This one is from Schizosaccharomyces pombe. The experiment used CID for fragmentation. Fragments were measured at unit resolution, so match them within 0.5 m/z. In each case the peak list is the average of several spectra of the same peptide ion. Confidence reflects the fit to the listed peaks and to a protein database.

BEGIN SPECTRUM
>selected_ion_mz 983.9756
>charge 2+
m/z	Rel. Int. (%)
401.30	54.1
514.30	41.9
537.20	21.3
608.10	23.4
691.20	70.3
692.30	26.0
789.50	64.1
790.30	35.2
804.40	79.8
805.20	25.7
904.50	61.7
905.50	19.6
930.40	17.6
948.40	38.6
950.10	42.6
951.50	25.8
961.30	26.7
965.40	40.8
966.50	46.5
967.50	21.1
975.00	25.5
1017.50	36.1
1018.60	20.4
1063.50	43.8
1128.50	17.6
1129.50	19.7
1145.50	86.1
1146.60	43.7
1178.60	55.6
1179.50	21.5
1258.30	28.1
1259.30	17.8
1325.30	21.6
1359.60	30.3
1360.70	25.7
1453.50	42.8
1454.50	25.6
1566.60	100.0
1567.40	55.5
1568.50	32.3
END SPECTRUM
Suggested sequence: Q(-17.03)HQC(+57.02)ATIQLDFQLPER
Posterior probability: 99%
Mods: cyclisation to pyroglutamate on Q1 and carbamidomethylation on C4
Share of listed intensity explained: 70%
From protein: Threonine--tRNA ligase, cytoplasmic (ths1, P87144)
Assigned peaks: 401.30 = y3, 514.30 = y4, 537.20 = b4, 608.10 = b5, 691.20 = b6-H2O, 789.50 = y6, 804.40 = b7-H2O, 904.50 = y7, 905.50 = y7 isotope, 975.00 = parent-H2O++, 1017.50 = y8, 1018.60 = y8 isotope, 1063.50 = b9, 1128.50 = y9-NH3, 1145.50 = y9, 1146.60 = y9 isotope, 1178.60 = b10, 1179.50 = b10 isotope, 1359.60 = y11, 1360.70 = y11 isotope, 1453.50 = b12, 1454.50 = b12 isotope, 1566.60 = b13, 1567.40 = b13 isotope